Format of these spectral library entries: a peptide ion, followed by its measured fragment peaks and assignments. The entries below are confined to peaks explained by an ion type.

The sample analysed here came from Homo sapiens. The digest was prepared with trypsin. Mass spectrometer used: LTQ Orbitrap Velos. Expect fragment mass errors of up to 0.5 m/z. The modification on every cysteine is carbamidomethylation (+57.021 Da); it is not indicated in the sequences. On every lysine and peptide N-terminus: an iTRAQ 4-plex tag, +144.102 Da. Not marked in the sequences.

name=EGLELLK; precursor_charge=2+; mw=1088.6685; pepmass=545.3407
Mass | Abundance | annotation
246.26 | 15 | a1
274.32 | 14 | b1
291.31 | 100 | y1
331.35 | 6 | b2
404.38 | 34 | y2
405.38 | 9 | y2 M+1
416.36 | 20 | a3
444.35 | 31 | b3
445.36 | 8 | b3 M+1
517.40 | 35 | y3
518.41 | 11 | y3 M+1
573.37 | 43 | b4
574.32 | 13 | b4 M+1
646.49 | 33 | y4
647.49 | 10 | y4 M+1
686.46 | 34 | b5
687.45 | 11 | b5 M+1
759.66 | 8 | y5
760.54 | 5 | y5 M+1
799.56 | 20 | b6
800.56 | 8 | b6 M+1
816.64 | 42 | y6
817.66 | 26 | y6 M+1
$$$$
Confidence: high, 95%

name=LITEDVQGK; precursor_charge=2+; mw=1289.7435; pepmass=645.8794
Mass | Abundance | annotation
258.25 | 17 | b1
291.32 | 33 | y1
348.35 | 32 | y2
371.41 | 22 | b2
454.39 | 18 | b3-H2O
458.35 | 10 | y3-H2O
459.32 | 18 | y3-NH3
472.37 | 12 | b3
476.35 | 24 | y3
558.37 | 12 | y4-NH3
575.40 | 84 | y4
576.45 | 15 | y4 M+1
601.42 | 54 | b4
602.41 | 25 | b4 M+1
636.63 | 67 | parent-H2O++
690.47 | 58 | y5
691.50 | 22 | y5 M+1
716.48 | 88 | b5
717.51 | 30 | b5 M+1
815.54 | 32 | b6
819.49 | 47 | y6
820.63 | 14 | y6 M+1
920.57 | 100 | y7
921.58 | 33 | y7 M+1
943.66 | 27 | b7
944.76 | 11 | b7 M+1
1033.62 | 54 | y8
1034.68 | 31 | y8 M+1
$$$$
Confidence: very high, 99%